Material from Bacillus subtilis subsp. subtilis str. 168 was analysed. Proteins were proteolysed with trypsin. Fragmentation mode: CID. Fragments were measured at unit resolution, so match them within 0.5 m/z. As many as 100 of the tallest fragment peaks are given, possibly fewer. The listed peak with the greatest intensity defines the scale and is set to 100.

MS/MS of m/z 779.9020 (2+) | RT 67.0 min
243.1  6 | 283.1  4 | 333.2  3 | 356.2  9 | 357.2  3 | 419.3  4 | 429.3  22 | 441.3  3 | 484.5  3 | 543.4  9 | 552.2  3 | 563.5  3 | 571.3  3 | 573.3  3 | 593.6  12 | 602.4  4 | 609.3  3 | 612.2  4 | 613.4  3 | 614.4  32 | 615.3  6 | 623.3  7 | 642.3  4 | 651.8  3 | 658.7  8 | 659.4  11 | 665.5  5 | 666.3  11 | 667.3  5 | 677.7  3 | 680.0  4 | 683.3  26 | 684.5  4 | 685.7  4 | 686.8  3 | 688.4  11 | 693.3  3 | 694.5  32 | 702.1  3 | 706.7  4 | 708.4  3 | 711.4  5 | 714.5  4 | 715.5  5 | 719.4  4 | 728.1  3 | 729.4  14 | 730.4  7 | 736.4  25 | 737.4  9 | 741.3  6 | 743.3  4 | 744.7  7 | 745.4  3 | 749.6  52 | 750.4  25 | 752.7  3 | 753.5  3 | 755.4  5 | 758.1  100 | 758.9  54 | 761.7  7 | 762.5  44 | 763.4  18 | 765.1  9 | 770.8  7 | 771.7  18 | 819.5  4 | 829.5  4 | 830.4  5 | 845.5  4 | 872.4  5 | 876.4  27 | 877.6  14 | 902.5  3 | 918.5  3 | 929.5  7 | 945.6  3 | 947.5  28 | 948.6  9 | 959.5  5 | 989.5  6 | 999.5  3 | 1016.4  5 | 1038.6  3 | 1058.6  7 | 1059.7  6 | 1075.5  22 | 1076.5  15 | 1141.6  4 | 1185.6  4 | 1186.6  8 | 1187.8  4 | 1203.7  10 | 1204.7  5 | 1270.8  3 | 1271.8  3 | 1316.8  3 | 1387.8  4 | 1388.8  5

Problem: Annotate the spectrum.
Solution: y(4)+ (429.3), y(5)+ (543.4), y(6)+ (614.4), y(7)+ (729.4), y(8)+ (876.4), y(9)+ (947.5), y(10)+ (1075.5), y(11)+ (1203.7), y(12)+ (1316.8), y(12)++ (658.7), y(13)++ (694.5), b(2)+ (243.1), b(3)+ (356.2), b(5)+ (612.2), b(6)+ (683.3), b(7)+ (830.4), b(8)+ (945.6), b(9)+ (1016.4), y(7)-H2O+ (711.4), y(9)-H2O+ (929.5), y(10)-NH3+ (1058.6), y(11)-H2O+ (1185.6), y(11)-NH3+ (1186.6), b(6)-NH3+ (666.3), b(9)-NH3+ (999.5), y(6)+ iso1 (615.3), b(6)-NH3+ iso1 (667.3), b(6)+ iso1 (684.5), y(7)+ iso1 (730.4), y(8)+ iso1 (877.6), y(9)+ iso1 (948.6), y(10)+ iso1 (1076.5), y(11)-NH3+ iso1 (1187.8), y(11)+ iso1 (1204.7)

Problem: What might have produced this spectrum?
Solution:
#1 (carb)-QALQQAFDANPGKK - fairly confident

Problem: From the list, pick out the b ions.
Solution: b2, b3, b5, b6, b7, b8 and b9.

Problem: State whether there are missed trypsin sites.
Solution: Missed after K13; count 1.